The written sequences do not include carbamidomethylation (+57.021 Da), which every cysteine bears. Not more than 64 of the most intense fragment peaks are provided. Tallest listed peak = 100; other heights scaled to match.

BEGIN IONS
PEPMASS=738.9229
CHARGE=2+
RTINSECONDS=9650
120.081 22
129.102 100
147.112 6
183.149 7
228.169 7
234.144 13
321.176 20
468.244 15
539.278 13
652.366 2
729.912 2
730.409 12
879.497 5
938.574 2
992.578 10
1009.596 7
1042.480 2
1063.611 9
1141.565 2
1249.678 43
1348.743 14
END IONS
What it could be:
  KVGEALNLLAFSSK (0.99)
PTMs: none
Precursor error: -2.4 ppm
Bond coverage: 11 of 13
Taxon: Pseudomonas putida
Precursor neutral mass: 1475.831 Da
Order not shown by the fragments: G3-E4, N7-L8
Interpreted peaks: 129.102 = y1-H2O | 1249.678 = y12 | 120.081 = imm F | 321.176 = y3 | 468.244 = y4 | 1348.743 = y13 | 234.144 = y2 | 539.278 = y5 | 730.409 = precursor-NH3++ | 992.578 = y9 | 1063.611 = y10 | 1009.596 = b10 | 228.169 = b2 | 147.112 = y1 | 879.497 = y8 | 652.366 = y6 | 729.912 = precursor-H2O++

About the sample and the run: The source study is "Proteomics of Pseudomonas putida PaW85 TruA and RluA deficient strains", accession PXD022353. Organism(s): Pseudomonas putida KT2440. Sample conditions: strain: PaW85 (KT2440 isogenic); material: whole cells; genotype: rluA deletion; medium: M9 glucose + casamino acids; time: mid-log phase. Proteolytic enzyme: trypsin. Analysis was carried out on LTQ Orbitrap XL.